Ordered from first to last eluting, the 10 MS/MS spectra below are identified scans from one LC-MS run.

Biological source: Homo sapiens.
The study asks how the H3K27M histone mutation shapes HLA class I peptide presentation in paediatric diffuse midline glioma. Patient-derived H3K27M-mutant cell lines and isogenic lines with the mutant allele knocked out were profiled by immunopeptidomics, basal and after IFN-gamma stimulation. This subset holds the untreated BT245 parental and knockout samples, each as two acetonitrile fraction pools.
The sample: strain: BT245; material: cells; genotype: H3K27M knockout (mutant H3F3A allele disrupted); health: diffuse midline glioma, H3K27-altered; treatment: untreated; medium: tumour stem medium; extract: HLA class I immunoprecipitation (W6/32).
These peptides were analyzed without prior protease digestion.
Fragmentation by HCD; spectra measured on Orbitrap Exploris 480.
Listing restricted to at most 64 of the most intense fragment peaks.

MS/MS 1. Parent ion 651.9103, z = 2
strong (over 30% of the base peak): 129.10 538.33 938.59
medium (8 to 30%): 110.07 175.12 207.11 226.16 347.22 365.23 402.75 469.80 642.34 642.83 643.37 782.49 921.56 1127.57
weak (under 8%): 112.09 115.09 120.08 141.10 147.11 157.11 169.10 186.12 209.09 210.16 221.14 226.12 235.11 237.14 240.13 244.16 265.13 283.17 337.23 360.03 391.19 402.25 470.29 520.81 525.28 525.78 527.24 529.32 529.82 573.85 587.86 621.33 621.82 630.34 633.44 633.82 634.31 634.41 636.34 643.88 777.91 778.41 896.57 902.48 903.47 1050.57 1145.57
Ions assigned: 110.07 [H immonium], 112.09 [R-NH3 immonium], 157.11 [y1-H2O], 175.12 [y1], 210.16 [b2-H2O], 337.23 [a3], 347.22 [b3-H2O], 365.23 [b3], 469.80 [y8 2+], 529.82 [y9-NH3 2+], 538.33 [y9 2+], 587.86 [y10 2+], 921.56 [y8-NH3], 938.59 [y8]
Best match: KVHPAVVIRQR
Posterior probability: 90%

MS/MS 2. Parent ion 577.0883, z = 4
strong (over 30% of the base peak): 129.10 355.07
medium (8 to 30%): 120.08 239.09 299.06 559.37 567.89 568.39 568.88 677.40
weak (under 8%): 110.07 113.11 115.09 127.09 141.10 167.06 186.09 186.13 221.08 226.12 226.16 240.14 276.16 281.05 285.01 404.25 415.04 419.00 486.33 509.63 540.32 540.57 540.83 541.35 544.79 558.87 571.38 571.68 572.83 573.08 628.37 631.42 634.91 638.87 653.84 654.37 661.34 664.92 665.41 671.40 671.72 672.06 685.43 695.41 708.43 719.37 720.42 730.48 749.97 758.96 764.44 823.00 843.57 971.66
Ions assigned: 120.08 [F immonium], 404.25 [y3], 486.33 [y8 2+], 540.32 [y20 4+], 540.57 [y20 4+ 13C], 572.83 [prec-NH3 4+], 573.08 [prec-NH3 4+ 13C], 631.42 [y5], 661.34 [b6], 664.92 [y12 2+], 677.40 [b19 3+], 708.43 [y13 2+], 730.48 [y6], 749.97 [y14-H2O 2+], 758.96 [y14 2+], 823.00 [y15 2+], 843.57 [y7], 971.66 [y8]
Best match: FKANAEKTSGSNVKIVKVKKE
Posterior probability: 98%

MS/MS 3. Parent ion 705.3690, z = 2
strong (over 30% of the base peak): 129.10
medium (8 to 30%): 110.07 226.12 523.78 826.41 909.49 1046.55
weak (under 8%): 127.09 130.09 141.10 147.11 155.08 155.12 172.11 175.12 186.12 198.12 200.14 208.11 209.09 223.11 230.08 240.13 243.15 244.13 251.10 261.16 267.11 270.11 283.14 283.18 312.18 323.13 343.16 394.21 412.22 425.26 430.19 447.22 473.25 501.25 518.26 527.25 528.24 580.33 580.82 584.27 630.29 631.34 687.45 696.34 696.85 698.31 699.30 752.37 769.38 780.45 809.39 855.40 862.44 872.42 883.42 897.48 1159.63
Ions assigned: 110.07 [H immonium], 175.12 [y1], 223.11 [a2], 251.10 [b2], 312.18 [y2], 425.26 [y3], 473.25 [a4], 501.25 [b4], 523.78 [y8 2+], 580.33 [y9 2+], 630.29 [b5], 696.85 [prec-NH3 2+], 780.45 [y6], 909.49 [y7], 1046.55 [y8], 1159.63 [y9]
Best match: SYLHENQIIHR
Posterior probability: 99%

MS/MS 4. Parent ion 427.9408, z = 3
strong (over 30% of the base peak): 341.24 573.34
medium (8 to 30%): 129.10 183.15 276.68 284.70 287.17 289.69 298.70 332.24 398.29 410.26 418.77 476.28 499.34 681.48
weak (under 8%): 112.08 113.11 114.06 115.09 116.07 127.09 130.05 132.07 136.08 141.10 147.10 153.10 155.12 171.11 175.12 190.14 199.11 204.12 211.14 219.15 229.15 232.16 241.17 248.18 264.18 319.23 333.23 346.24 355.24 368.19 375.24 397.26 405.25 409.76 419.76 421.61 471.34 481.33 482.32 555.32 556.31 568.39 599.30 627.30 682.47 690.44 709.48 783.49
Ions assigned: 127.09 [b2-NH3 2+], 171.11 [internal TP-CO], 175.12 [y1], 183.15 [internal PI-CO], 199.11 [internal TP], 211.14 [internal PI], 241.17 [b4-H2O 2+], 287.17 [y5 2+], 289.69 [b5-H2O 2+], 298.70 [b5 2+], 346.24 [b6-H2O 2+], 355.24 [b6 2+], 375.24 [y3], 398.29 [b3], 471.34 [a4], 476.28 [y4], 481.33 [b4-H2O], 499.34 [b4], 555.32 [y5-H2O], 556.31 [y5-NH3], 573.34 [y5], 681.48 [a6], 709.48 [b6]
Best match: RIKTPIPTSLR
Posterior probability: 99%

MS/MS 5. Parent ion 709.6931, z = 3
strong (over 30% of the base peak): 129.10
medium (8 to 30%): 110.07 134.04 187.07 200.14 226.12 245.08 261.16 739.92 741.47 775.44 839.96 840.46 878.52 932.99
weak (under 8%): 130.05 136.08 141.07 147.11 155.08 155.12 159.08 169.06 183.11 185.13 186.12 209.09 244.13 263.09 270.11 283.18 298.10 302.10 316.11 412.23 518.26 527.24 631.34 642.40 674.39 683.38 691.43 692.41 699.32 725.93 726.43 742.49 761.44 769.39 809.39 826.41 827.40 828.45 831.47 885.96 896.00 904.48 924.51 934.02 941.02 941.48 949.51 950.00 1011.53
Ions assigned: 110.07 [H immonium], 134.04 [y1], 245.08 [y2-H2O], 263.09 [y2], 298.10 [internal EEG-H2O], 302.10 [y3-H2O], 316.11 [internal EEG], 683.38 [b12 2+], 739.92 [b13 2+], 741.47 [b7], 775.44 [b14 2+], 839.96 [b15 2+], 840.46 [b15 2+ 13C], 878.52 [b8], 904.48 [b16 2+], 932.99 [b17 2+]
Best match: SVTRVVVHKETELAEEGED
Posterior probability: 99%

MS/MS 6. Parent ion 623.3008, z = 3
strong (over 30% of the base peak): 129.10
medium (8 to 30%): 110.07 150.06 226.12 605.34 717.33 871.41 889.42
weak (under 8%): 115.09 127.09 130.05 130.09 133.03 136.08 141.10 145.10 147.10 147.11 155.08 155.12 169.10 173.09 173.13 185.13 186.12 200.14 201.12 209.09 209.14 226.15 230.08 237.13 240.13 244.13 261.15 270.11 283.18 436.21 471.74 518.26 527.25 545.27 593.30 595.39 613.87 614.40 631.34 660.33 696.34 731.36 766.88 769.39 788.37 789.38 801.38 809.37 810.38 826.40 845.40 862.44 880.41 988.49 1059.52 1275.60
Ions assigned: 136.08 [Y immonium], 150.06 [y1], 226.12 [internal GPA], 436.21 [b9-H2O 2+], 545.27 [b5], 593.30 [y5], 717.33 [b7], 766.88 [b15 2+], 788.37 [b8], 801.38 [b16-H2O 2+], 809.37 [y7], 810.38 [b16 2+], 871.41 [b9-H2O], 880.41 [y8], 889.42 [b9], 988.49 [b10], 1059.52 [b11], 1275.60 [b13]
Best match: YRGPAGDATVASEKESVM
Posterior probability: 99%

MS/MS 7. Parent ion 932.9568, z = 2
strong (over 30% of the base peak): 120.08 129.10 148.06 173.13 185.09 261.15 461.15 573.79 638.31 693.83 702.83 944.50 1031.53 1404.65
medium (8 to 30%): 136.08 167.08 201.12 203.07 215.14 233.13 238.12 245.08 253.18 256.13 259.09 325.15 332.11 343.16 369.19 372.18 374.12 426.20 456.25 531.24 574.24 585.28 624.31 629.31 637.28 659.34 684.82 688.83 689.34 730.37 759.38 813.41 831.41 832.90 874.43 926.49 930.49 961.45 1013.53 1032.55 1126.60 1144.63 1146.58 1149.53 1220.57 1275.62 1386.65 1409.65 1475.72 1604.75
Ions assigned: 148.06 [y1], 173.13 [a2], 201.12 [b2], 238.12 [internal PSA-H2O], 256.13 [internal PSA], 261.15 [y2], 332.11 [internal SDE], 343.16 [internal PSAS], 372.18 [y3-H2O], 374.12 [internal DEE], 456.25 [b5], 461.15 [internal SDEE], 531.24 [internal PSASTS], 832.90 [y16 2+], 930.49 [b10], 1013.53 [b11-H2O], 1031.53 [b11], 1126.60 [b12-H2O], 1144.63 [b12], 1409.65 [y13], 1475.72 [b15], 1604.75 [b16]
Best match: SLPSASTSKATISDEEIE
Posterior probability: 90%

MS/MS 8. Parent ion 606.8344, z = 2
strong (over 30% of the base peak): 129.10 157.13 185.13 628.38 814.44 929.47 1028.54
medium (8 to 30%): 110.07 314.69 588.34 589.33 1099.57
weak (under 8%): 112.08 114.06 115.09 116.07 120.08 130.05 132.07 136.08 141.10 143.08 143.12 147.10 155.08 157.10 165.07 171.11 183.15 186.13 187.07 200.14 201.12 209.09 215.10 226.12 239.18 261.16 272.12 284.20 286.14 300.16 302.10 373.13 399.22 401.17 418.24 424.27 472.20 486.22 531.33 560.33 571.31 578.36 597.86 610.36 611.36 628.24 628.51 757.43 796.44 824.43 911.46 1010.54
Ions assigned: 143.12 [internal AV-CO], 157.13 [a2], 171.11 [internal AV], 185.13 [b2], 187.07 [internal GE], 215.10 [internal VD], 272.12 [internal VDG], 284.20 [b3], 286.14 [internal AVD], 302.10 [internal DGE], 314.69 [y6 2+], 399.22 [b4], 401.17 [internal VDGE], 418.24 [y4], 424.27 [internal PLGR], 531.33 [y5], 628.38 [y6], 796.44 [y8-H2O], 814.44 [y8], 911.46 [y9-H2O], 929.47 [y9], 1010.54 [y10-H2O], 1028.54 [y10], 1099.57 [y11]
Best match: IAVDGEPLGRVS
Posterior probability: 99%

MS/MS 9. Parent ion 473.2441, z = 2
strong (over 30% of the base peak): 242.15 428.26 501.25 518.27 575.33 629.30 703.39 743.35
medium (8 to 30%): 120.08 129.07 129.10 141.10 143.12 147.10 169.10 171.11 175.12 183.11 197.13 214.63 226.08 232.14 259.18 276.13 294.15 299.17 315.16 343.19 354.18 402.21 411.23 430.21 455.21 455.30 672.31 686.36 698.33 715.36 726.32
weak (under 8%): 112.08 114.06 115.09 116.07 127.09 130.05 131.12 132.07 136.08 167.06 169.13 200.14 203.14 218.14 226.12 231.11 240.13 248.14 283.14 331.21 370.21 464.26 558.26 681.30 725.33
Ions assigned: 120.08 [F immonium], 141.10 [a2], 169.10 [b2], 203.14 [y2], 226.12 [internal PAG], 240.13 [b3], 283.14 [internal PAGG], 299.17 [y3-H2O], 354.18 [b5], 430.21 [internal PAGGF], 501.25 [b6], 558.26 [internal PAGGFQ], 629.30 [b7], 725.33 [b8-H2O], 726.32 [b8-NH3], 743.35 [b8]
Best match: APAGGFQNIA
Posterior probability: 90%

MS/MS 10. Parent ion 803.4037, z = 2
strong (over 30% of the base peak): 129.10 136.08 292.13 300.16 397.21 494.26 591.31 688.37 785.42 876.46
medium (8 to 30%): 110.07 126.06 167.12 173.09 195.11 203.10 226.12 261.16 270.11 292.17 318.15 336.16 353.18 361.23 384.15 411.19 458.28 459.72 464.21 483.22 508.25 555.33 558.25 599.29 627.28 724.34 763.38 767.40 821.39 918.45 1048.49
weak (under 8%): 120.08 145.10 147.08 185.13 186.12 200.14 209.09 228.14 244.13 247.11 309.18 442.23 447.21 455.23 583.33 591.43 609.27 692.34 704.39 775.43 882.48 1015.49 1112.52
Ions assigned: 136.08 [Y immonium], 145.10 [a2], 167.12 [internal PP-CO], 173.09 [b2], 195.11 [internal PP], 203.10 [y2], 292.13 [internal YQ], 292.17 [internal PPP], 300.16 [y3], 318.15 [b3-H2O], 336.16 [b3], 397.21 [y4], 455.23 [internal YPPP], 464.21 [b4], 494.26 [y5], 591.31 [y6], 609.27 [b5-H2O], 627.28 [b5], 688.37 [y7], 724.34 [b6], 767.40 [y8-H2O], 785.42 [y8], 821.39 [b7], 882.48 [y9], 1015.49 [b9]
Best match: TAYQYPPPPPPPPPS
Posterior probability: 99%